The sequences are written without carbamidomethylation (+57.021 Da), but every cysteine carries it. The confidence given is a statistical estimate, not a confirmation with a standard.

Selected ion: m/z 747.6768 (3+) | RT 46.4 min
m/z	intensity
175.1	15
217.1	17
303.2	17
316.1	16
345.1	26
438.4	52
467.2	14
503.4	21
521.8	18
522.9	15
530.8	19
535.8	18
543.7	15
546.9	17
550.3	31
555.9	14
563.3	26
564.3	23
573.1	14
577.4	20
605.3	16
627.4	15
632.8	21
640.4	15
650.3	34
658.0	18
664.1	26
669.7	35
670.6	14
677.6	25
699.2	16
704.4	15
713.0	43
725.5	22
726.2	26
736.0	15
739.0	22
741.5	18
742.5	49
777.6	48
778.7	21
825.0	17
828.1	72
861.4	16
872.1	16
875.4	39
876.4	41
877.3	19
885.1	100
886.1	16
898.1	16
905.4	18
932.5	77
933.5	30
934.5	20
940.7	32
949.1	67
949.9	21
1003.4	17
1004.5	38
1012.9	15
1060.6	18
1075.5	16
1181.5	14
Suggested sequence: TDQQNTEAAEAQGPQFSLQR, carrying a sodium ion in place of a proton (+21.982 Da) at an undetermined site 90%
Precursor neutral mass: 2240.009 Da
Marked peaks:
175.1	15	y1
217.1	17	b2
303.2	17	y2
316.1	16	unassigned
345.1	26	b3
438.4	52	y7(2+)
467.2	14	unassigned
503.4	21	y4
521.8	18	unassigned
522.9	15	unassigned
530.8	19	y9(2+)
535.8	18	unassigned
543.7	15	unassigned
546.9	17	b10-H2O(2+)
550.3	31	unassigned
555.9	14	b10(2+)
563.3	26	unassigned
564.3	23	unassigned
573.1	14	unassigned
577.4	20	unassigned
605.3	16	unassigned
627.4	15	unassigned
632.8	21	unassigned
640.4	15	unassigned
650.3	34	y5
658.0	18	unassigned
664.1	26	unassigned
669.7	35	unassigned
670.6	14	unassigned
677.6	25	y12(2+)
699.2	16	unassigned
704.4	15	unassigned
713.0	43	y13(2+)
725.5	22	unassigned
726.2	26	unassigned
736.0	15	unassigned
739.0	22	unassigned
741.5	18	unassigned
742.5	49	unassigned
777.6	48	y14(2+)
778.7	21	unassigned
825.0	17	unassigned
828.1	72	y15(2+)
861.4	16	unassigned
872.1	16	unassigned
875.4	39	y7
876.4	41	unassigned
877.3	19	unassigned
885.1	100	y16(2+)
886.1	16	unassigned
898.1	16	unassigned
905.4	18	unassigned
932.5	77	y8
933.5	30	y8 M+1
934.5	20	unassigned
940.7	32	unassigned
949.1	67	y17(2+)
949.9	21	unassigned
1003.4	17	unassigned
1004.5	38	unassigned
1012.9	15	y18(2+)
1060.6	18	y9
1075.5	16	unassigned
1181.5	14	b11

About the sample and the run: Protein cleavage by trypsin. Peptides were fragmented with HCD and the spectra were recorded on Orbitrap Fusion. Fragment masses are of low resolution, good to about 0.5 m/z.